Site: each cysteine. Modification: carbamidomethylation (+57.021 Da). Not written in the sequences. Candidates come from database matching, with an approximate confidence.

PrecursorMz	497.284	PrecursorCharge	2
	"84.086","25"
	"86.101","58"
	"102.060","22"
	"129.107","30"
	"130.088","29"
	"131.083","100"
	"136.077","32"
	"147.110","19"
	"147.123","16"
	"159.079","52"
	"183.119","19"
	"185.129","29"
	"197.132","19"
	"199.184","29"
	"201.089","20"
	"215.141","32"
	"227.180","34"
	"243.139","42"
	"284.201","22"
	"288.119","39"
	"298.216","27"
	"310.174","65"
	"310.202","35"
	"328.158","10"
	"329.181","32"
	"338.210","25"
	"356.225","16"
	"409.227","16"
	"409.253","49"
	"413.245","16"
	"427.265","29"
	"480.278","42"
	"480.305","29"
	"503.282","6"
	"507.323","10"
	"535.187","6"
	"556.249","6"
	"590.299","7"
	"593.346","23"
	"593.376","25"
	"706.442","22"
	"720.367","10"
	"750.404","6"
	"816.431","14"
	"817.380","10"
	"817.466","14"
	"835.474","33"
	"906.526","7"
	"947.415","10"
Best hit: SAELIAVYK
Match confidence: 99%
Modified residues: none
Formula: C46H76N10O14
Calculated monoisotopic mass: 992.5542 Da
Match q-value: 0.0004
From protein: Threonine--tRNA ligase (thrS, P56071)
Protein's organism: Helicobacter pylori
Order not shown by the fragments: A6-V7
Fragment assignments: y(1) +K at 147.110 | y(2) +Y at 310.174 | y(4) +AV at 480.278 | y(5) +I at 593.376 | y(6) +L at 706.442 | y(7) +E at 835.474 | y(8) +A at 906.526 | b(2) +SA at 159.079 | b(3) +E at 288.119 | y(1)-NH3 at 130.088 | y(7)-H2O at 817.466 | a(2) at 131.083 | imm(Y) at 136.077

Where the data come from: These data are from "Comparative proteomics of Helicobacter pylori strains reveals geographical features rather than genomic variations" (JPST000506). Experimental condition: organism: Helicobacter pylori. enzyme=trypsin.